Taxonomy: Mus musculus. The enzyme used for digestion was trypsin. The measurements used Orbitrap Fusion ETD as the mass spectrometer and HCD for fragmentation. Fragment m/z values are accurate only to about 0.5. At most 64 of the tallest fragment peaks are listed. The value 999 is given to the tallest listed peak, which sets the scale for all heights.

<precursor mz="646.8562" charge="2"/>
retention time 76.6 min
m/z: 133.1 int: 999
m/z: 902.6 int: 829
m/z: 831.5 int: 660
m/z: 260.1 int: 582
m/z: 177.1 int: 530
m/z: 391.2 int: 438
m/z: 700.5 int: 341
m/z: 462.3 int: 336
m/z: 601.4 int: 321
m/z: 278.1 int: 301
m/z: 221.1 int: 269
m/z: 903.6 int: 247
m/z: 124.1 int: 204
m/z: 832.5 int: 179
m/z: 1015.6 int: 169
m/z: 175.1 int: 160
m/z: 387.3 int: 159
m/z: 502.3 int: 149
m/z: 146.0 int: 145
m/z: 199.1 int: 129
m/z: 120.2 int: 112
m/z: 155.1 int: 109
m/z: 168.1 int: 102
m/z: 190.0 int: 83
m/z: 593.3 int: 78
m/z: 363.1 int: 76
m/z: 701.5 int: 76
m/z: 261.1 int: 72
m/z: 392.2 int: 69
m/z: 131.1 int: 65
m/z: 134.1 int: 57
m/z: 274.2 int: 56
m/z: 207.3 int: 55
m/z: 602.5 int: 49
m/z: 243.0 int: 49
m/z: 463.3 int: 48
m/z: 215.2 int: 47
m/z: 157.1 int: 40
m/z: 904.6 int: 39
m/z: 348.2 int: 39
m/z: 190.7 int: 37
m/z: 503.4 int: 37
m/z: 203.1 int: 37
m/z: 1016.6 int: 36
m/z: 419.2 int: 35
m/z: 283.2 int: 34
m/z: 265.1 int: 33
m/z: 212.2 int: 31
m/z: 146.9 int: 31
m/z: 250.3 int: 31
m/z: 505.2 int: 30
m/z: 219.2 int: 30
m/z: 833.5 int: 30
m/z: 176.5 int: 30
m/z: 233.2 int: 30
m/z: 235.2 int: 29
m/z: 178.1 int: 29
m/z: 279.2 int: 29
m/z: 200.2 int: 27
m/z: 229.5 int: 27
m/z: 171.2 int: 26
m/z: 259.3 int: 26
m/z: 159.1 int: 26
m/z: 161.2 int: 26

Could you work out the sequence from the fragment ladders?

The neutral mass of the precursor (m/z 646.8562, 2+) is 1291.698 Da.

y fragments, read from the C-terminus, starting with one water and one proton (19.018):
y1 175.1: +156.1 = R
y2 274.2: +99.1 = V
y3 387.3: +113.1 = L/I
y4 502.3: +115.0 = D
y5 601.4: +99.1 = V
y6 700.5: +99.1 = V
y7 831.5: +131.0 = M
y8 902.6: +71.1 = A
y9 1015.6: +113.0 = L/I
Intact peptide (MH+) less the final y ion: 277.1 = a gap consistent with N + Y

Here is the b series, read from the N-terminus and starting from a proton (1.007):
b? 131.1: +130.1 = a gap of unknown composition
b? 278.1: +147.0 = F
b? 391.2: +113.1 = L/I
b? 462.3: +71.1 = A
b? 593.3: +131.0 = M

Result: <gap 130.1>FLAMVVDLVR, incomplete where a mass is shown. Mass does not tell L from I, so L stands for either.

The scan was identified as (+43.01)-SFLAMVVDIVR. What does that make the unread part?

The gap of 130.1 is (+43.01)-S, calculated 130.038.
Its calculated mass is 1291.696 Da, and the precursor gives 1291.698.

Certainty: very likely
Fragment assignments:
imm F 120.2
b1 131.1
y1-H2O 157.1
y1 175.1
a2 250.3
b2-H2O 260.1
y2 274.2
b2 278.1
y3 387.3
b3 391.2
b3 13C 392.2
b4 462.3
b4 13C 463.3
y4 502.3
y4 13C 503.4
b5 593.3
y5 601.4
y5 13C 602.5
y6 700.5
y6 13C 701.5
y7 831.5
y7 13C 832.5
y8 902.6
y8 13C 903.6
y9 1015.6
y9 13C 1016.6